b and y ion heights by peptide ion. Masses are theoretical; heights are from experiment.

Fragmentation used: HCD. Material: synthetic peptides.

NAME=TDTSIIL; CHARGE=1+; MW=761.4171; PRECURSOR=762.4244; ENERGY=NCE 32
mz, Relative intensity %, annotation
217.082, 100, b(2)
245.186, 29, y(2)
318.130, 59, b(3)
405.162, 71, b(4)
518.246, 56, b(5)
631.330, 17, b(6)

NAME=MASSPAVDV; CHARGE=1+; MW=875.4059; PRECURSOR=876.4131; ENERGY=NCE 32
mz, Relative intensity %, annotation
118.086, 2, y(1)
203.085, 15, b(2)
233.113, 10, y(2)
290.117, 6, b(3)
332.182, 15, y(3)
377.149, 9, b(4)
403.219, 3, y(4)
474.202, 5, b(5)
500.271, 100, y(5)
545.239, 13, b(6)
587.304, 7, y(6)
644.307, 6, b(7)
759.334, 3, b(8)

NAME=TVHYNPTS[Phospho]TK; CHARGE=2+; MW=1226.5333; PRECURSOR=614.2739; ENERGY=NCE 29
mz, Relative intensity %, annotation
147.113, 18, y(1)
201.123, 14, b(2)
248.160, 20, y(2)
338.182, 100, b(3)
501.246, 17, b(4)
514.216, 71, y(8)²⁺
613.259, 14, y(5)
615.289, 30, b(5)
712.341, 7, b(6)
727.302, 15, y(6)
890.366, 30, y(7)
1027.424, 14, y(8)

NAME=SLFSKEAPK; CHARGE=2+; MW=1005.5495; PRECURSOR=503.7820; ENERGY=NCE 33
mz, Relative intensity %, annotation
147.113, 15, y(1)
201.123, 40, b(2)
244.166, 37, y(2)
286.674, 1, y(5)²⁺
315.203, 21, y(3)
330.190, 6, y(6)²⁺
348.192, 5, b(3)
403.724, 49, y(7)²⁺
435.224, 1, b(4)
444.245, 13, y(4)
460.266, 11, y(8)²⁺
572.340, 17, y(5)
659.372, 68, y(6)
692.361, 6, b(6)
763.398, 10, b(7)
806.441, 100, y(7)
919.525, 2, y(8)

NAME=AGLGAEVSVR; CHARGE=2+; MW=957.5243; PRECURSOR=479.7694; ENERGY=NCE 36
mz, Relative intensity %, annotation
129.066, 6, b(2)
175.119, 12, y(1)
242.150, 4, b(3)
274.187, 2, y(2)
299.171, 3, b(4)
361.219, 11, y(3)
460.288, 26, y(4)
589.330, 26, y(5)
660.367, 21, y(6)
717.389, 100, y(7)
830.473, 4, y(8)
887.495, 5, y(9)

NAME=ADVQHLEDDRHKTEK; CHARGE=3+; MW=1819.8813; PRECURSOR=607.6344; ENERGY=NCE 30
mz, Relative intensity %, annotation
147.113, 19, y(1)
187.071, 16, b(2)
276.155, 11, y(2)
286.140, 11, b(3)
399.733, 16, y(6)²⁺
457.246, 90, y(7)²⁺
514.760, 10, y(8)²⁺
551.257, 13, b(5)
579.281, 14, y(9)²⁺
635.823, 32, y(10)²⁺
704.352, 100, y(11)²⁺
722.850, 18, b(12)²⁺
768.382, 41, y(12)²⁺
817.916, 14, y(13)²⁺
837.895, 15, b(14)²⁺
908.411, 46, b(8)

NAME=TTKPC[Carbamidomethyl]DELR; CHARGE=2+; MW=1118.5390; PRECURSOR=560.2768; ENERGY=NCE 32
mz, Relative intensity %, annotation
175.119, 3, y(1)
203.103, 5, b(2)
288.203, 9, y(2)
331.198, 1, b(3)
395.182, 10, y(6)²⁺
417.246, 6, y(3)
459.229, 25, y(7)²⁺
509.753, 2, y(8)²⁺
532.273, 2, y(4)
692.303, 5, y(5)
789.356, 100, y(6)
917.451, 9, y(7)

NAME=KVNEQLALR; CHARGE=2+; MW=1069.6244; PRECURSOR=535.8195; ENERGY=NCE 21
mz, Relative intensity %, annotation
175.119, 22, y(1)
228.171, 29, b(2)
288.203, 6, y(2)
342.214, 5, b(3)
359.240, 10, y(3)
471.256, 19, b(4)
471.772, 12, y(8)²⁺
472.324, 12, y(4)
599.315, 3, b(5)
600.383, 40, y(5)
712.399, 6, b(6)
729.425, 14, y(6)
783.436, 8, b(7)
843.468, 100, y(7)
896.520, 13, b(8)
942.537, 95, y(8)

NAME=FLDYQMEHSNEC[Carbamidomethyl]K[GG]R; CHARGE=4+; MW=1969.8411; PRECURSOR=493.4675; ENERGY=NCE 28
mz, Relative intensity %, annotation
175.119, 9, y(1)
261.160, 38, b(2)
289.147, 2, y(3)²⁺
376.187, 18, b(3)
410.690, 2, y(5)²⁺
417.257, 10, y(2)
454.206, 3, y(6)²⁺
478.207, 5, y(10)³⁺
522.736, 28, y(7)²⁺
532.561, 15, y(11)³⁺
539.250, 3, b(4)
570.904, 15, y(12)³⁺
577.287, 15, y(3)
587.257, 20, y(8)²⁺
608.598, 9, y(13)³⁺
652.777, 100, y(9)²⁺
706.330, 8, y(4)
716.806, 76, y(10)²⁺
798.349, 33, b(6)
820.373, 6, y(5)
855.852, 39, y(12)²⁺
907.405, 16, y(6)
1044.464, 4, y(7)

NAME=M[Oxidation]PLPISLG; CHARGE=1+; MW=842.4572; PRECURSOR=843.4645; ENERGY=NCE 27
mz, Relative intensity %, annotation
245.095, 34, b(2)
276.155, 5, y(3)
358.180, 66, b(3)
389.239, 5, y(4)
455.232, 7, b(4)
486.292, 100, y(5)
568.316, 36, b(5)
599.376, 20, y(6)
655.348, 13, b(6)
696.429, 10, y(7)
768.432, 22, b(7)

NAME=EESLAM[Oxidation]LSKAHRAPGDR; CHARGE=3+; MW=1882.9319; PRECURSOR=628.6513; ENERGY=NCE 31
mz, Relative intensity %, annotation
175.119, 49, y(1)
259.092, 21, b(2)
346.124, 9, b(3)
440.231, 18, y(8)²⁺
444.220, 7, y(4)
504.278, 6, y(9)²⁺
547.794, 34, y(10)²⁺
604.336, 31, y(11)²⁺
677.854, 43, y(12)²⁺
713.373, 100, y(13)²⁺
769.915, 21, y(14)²⁺
813.431, 51, y(15)²⁺
855.417, 8, b(16)²⁺